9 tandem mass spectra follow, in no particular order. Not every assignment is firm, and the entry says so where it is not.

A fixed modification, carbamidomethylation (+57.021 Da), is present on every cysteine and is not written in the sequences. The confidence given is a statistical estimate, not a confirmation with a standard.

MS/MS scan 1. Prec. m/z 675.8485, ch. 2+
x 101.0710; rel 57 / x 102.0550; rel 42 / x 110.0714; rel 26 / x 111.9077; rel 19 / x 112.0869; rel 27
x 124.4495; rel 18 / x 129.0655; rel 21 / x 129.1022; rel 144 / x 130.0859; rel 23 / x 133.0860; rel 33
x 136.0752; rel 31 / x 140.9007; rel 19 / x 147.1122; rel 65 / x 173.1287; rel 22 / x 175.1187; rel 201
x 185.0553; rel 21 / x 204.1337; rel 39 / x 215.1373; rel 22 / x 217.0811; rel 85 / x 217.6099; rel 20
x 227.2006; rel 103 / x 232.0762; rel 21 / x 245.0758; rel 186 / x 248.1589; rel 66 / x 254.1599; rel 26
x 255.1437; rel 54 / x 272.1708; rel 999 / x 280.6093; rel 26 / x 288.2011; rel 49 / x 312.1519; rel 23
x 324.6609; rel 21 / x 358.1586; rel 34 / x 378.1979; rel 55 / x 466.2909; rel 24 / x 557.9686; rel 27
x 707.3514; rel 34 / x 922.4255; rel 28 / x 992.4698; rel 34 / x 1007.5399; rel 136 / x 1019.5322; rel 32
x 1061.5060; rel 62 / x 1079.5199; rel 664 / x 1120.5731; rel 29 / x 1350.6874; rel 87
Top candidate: no peptide assigned

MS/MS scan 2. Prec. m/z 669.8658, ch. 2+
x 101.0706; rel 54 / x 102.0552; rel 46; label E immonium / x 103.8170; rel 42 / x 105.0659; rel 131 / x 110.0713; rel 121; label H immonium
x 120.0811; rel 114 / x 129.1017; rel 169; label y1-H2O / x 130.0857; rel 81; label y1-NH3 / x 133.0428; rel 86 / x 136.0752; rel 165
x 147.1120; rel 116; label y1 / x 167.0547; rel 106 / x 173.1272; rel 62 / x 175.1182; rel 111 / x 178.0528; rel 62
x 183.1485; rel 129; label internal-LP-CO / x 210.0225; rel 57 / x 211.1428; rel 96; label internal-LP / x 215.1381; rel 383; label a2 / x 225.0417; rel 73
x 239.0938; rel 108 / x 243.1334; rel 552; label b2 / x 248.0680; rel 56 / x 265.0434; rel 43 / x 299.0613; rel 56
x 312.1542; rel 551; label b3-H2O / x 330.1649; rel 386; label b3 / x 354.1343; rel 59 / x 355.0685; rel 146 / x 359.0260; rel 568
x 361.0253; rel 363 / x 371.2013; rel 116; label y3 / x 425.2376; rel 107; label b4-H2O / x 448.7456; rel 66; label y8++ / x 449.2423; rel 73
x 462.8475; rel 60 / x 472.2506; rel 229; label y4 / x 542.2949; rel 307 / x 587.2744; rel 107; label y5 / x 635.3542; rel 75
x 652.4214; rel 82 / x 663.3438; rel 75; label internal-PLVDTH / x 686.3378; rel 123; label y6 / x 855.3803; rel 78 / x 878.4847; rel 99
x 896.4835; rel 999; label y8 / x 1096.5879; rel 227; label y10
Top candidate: LESLPLVDTHSK (0.99)
Precursor mass error: -1.5 ppm

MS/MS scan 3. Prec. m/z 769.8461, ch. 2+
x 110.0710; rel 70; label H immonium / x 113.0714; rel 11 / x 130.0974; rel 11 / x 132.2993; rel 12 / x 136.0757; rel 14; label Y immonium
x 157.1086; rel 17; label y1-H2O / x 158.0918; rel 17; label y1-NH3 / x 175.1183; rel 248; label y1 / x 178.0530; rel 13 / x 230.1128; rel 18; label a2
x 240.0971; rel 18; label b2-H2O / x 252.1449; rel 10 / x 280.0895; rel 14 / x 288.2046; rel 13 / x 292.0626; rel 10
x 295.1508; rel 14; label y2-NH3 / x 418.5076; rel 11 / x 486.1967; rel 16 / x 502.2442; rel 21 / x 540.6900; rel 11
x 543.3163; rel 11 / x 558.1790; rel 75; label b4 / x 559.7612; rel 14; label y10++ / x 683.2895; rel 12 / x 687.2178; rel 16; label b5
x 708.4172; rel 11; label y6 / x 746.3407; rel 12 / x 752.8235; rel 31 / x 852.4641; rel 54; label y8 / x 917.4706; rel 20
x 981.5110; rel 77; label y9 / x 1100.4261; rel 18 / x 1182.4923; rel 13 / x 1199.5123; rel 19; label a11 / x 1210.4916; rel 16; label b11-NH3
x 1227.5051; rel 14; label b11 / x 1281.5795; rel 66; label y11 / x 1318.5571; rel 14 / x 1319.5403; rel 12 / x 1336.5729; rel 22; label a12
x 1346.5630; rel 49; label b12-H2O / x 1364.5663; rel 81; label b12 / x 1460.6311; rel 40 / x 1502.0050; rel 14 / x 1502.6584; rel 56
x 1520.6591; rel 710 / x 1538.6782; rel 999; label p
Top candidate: QEYDESGPSIVHR + a sodium ion in place of a proton (+21.982 Da) (site open) (0.90)

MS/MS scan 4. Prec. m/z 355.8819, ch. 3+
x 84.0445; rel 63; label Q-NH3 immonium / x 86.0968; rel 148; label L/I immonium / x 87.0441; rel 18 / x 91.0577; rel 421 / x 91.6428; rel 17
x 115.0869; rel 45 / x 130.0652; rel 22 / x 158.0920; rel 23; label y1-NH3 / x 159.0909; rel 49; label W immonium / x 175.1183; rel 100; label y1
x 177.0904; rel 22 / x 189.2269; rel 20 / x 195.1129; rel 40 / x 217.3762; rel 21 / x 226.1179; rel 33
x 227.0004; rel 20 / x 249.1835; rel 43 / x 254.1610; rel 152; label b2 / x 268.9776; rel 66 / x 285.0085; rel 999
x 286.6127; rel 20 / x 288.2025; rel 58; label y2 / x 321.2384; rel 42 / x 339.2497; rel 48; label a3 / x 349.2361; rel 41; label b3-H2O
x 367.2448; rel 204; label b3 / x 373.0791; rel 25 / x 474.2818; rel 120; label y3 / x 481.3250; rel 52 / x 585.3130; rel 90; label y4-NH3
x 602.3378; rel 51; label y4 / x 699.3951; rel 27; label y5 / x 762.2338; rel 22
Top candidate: RPIPQWIR (0.99)
Precursor mass error: -0.4 ppm

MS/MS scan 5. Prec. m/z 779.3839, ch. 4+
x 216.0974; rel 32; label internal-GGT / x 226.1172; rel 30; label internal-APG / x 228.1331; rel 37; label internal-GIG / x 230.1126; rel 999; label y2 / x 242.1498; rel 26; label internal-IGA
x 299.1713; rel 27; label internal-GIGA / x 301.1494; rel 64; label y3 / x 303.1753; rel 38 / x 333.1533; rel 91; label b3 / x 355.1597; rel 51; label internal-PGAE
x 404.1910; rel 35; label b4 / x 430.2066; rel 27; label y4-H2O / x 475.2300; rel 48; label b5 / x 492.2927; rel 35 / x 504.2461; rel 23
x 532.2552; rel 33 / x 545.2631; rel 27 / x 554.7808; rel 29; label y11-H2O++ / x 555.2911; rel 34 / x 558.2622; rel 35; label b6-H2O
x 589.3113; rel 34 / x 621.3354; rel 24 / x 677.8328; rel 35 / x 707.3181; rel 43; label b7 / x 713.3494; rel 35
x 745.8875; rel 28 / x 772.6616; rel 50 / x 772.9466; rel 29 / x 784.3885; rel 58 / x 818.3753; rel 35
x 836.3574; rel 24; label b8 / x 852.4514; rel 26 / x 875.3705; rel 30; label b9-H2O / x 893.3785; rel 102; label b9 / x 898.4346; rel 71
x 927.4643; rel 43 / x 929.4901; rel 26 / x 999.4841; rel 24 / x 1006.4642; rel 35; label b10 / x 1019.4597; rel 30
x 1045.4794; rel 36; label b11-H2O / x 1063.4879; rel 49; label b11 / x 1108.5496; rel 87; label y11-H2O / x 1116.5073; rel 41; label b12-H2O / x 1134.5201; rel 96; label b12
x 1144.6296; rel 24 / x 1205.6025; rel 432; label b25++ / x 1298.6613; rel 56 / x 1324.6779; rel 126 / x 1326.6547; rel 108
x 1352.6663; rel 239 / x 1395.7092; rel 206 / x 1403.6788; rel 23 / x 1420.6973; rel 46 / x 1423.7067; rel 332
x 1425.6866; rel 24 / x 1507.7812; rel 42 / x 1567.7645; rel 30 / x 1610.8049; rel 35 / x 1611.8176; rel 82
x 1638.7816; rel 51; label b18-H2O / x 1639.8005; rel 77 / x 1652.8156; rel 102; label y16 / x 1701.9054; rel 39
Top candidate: FGQAATMEGIGAIGGTPPAFNRPAPGAEFAPN (0.90)
Precursor mass error: +1.2 ppm

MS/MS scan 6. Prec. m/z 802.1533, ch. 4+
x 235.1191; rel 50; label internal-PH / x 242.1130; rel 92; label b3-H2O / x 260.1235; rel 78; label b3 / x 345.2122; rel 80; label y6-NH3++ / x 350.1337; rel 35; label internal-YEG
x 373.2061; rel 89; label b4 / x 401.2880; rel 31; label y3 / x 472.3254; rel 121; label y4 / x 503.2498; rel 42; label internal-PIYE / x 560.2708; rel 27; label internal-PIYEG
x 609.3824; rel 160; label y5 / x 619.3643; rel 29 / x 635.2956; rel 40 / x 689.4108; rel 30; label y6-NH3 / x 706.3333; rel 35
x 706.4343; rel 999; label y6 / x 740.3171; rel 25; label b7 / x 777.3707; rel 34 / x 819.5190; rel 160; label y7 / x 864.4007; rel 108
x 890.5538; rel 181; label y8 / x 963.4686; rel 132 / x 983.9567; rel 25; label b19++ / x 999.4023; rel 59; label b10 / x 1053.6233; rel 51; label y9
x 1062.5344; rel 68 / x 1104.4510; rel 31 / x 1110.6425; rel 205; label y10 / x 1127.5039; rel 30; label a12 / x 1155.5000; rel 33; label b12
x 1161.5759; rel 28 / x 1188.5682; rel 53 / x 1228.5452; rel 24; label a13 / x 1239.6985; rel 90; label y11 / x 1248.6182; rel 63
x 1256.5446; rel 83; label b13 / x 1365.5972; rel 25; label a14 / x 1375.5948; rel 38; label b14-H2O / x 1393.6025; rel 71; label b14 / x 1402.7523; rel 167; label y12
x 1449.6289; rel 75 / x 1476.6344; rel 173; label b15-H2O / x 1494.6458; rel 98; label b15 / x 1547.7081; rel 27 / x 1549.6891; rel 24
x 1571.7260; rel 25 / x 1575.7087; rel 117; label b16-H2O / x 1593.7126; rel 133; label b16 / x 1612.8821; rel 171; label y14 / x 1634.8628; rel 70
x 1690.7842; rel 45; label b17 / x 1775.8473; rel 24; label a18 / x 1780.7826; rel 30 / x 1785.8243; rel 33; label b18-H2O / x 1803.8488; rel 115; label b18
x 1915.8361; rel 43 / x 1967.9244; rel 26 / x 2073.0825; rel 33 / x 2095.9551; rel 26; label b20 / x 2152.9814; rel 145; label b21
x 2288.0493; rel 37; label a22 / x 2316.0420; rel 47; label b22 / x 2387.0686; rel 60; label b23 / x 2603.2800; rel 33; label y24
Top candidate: TTGIVMDSGDGVTHTVPIYEGYALPHAILR and a sodium ion in place of a proton (+21.982 Da), position not fixed by the fragments (0.90)

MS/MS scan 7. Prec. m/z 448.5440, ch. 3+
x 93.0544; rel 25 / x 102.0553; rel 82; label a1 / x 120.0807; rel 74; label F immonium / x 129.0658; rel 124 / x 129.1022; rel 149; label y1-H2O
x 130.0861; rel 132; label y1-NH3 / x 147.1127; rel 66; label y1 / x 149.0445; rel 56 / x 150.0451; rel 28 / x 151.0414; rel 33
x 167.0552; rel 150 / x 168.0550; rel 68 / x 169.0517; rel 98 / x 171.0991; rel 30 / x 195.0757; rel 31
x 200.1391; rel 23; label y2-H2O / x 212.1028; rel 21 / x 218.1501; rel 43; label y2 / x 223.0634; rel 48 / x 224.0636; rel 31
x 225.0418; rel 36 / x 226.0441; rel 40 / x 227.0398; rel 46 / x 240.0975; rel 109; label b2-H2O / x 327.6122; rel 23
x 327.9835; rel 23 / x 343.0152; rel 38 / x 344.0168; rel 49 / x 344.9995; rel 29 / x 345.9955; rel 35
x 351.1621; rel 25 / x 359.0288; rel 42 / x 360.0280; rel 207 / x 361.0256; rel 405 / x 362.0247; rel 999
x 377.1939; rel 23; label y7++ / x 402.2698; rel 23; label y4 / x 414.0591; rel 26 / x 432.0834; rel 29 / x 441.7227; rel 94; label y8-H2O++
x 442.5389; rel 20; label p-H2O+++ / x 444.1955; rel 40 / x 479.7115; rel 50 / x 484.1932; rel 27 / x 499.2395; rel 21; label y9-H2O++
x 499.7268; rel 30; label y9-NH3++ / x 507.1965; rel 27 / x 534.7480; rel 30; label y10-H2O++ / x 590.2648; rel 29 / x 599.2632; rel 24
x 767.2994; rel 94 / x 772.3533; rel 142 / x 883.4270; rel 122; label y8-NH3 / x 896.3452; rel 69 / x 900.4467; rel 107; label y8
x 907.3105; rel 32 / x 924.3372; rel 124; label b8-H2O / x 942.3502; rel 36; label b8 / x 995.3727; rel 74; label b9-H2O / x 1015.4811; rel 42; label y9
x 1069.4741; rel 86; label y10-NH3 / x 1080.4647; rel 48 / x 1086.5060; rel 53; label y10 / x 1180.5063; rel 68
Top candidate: EQADFAIEALAK, carrying a calcium ion in place of two protons (+37.947 Da) at an undetermined site (0.45); EQADFALEALAK and a calcium ion in place of two protons (+37.947 Da), position not fixed by the fragments (0.45)
The I/L forms fit the peaks equally well.

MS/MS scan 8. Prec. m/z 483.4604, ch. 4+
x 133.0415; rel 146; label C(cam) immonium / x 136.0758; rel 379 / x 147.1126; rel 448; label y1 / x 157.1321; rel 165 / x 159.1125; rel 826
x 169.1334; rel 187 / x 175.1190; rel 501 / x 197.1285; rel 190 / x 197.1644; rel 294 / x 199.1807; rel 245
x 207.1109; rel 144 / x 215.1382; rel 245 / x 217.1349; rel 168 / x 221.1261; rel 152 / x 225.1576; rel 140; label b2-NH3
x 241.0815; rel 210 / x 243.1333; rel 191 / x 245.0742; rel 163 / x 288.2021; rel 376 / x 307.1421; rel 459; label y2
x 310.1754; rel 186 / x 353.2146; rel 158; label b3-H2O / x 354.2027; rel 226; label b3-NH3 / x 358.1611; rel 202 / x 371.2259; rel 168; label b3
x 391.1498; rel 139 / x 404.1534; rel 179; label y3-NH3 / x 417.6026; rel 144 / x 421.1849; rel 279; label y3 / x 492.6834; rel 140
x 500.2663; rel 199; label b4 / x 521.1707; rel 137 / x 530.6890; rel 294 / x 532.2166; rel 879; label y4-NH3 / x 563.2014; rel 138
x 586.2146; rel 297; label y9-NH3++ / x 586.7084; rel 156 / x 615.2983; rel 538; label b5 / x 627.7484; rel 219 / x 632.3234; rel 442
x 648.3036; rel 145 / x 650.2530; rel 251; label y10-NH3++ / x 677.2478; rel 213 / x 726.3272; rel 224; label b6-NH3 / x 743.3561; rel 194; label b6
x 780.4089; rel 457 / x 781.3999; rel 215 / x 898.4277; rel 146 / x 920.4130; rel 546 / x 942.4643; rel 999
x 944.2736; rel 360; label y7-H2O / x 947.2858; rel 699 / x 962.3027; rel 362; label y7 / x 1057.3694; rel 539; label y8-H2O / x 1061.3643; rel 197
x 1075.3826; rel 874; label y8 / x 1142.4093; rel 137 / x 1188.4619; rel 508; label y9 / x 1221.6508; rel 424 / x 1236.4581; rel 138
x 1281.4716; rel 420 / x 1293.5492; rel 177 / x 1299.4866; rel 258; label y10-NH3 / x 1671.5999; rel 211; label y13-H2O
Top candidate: KLEEDQIIMEDQNCK with a calcium ion in place of two protons (+37.947 Da) (unlocalised) (0.90)

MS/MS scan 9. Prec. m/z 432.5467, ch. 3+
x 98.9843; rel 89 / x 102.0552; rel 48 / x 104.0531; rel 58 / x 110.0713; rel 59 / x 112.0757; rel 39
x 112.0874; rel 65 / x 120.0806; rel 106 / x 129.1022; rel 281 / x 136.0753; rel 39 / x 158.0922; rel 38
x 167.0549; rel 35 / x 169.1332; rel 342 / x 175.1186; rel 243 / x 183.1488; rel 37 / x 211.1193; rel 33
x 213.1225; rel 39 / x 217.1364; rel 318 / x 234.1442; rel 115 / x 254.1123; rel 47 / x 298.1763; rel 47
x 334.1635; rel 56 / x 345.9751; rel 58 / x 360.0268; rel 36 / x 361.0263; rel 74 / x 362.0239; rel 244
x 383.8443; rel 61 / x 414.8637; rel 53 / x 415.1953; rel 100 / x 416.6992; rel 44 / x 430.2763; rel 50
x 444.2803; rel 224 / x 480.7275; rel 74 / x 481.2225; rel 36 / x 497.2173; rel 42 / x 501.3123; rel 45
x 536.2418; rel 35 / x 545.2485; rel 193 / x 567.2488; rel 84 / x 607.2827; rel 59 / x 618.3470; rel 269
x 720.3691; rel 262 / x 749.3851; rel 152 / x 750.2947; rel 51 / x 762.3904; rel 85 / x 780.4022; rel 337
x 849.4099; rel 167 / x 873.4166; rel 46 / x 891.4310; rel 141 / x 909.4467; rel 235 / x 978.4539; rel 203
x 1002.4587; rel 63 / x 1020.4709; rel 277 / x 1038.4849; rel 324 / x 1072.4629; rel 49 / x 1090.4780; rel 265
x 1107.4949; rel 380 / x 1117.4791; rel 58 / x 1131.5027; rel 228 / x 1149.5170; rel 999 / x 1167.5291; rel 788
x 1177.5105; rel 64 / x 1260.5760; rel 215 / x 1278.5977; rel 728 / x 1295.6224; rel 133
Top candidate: no reliable match

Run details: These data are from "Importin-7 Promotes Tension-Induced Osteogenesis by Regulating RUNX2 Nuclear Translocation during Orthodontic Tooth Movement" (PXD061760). The sample analysed here came from Rattus norvegicus. Digestion: trypsin. Instrument of acquisition: Q Exactive. Fragments with a clear isotope pattern were recalculated as singly charged ions.